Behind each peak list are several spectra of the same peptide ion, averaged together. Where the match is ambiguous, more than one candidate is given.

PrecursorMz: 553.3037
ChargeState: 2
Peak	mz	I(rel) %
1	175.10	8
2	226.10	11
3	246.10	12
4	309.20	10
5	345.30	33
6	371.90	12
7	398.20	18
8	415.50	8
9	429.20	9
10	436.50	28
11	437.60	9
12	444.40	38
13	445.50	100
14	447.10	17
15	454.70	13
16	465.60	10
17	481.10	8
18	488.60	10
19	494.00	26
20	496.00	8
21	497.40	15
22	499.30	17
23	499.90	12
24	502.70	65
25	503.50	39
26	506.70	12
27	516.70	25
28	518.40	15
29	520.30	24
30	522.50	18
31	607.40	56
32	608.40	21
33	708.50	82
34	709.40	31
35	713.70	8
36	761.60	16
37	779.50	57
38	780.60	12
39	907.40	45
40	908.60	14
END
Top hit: TPQATYVVAR
Match probability: 99%
PTMs: none; Elemental formula: C49H80N14O15; Monoisotopic mass: 1104.5928 Da; Intensity explained: 56%; Backbone bonds with an ion: 9 of 9; Taxon: Schizosaccharomyces pombe; Residues the ladder does not order: none
Annotated peaks: y1 = 175.10, y2 = 246.10, y3 = 345.30, y4 = 444.40, y5 = 607.40, y6 = 708.50, y7 = 779.50, y8 = 907.40, y9++ = 502.70, b4 = 398.20, b5 = 499.30, y9-H2O++ = 494.00, b3-H2O = 309.20, y5 iso1 = 608.40, y6 iso1 = 709.40, y7 iso1 = 780.60, y8 iso1 = 908.60

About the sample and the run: The sample was taken from Schizosaccharomyces pombe. Fragmentation was carried out by CID. MS2 resolution: low (0.5 m/z tolerance).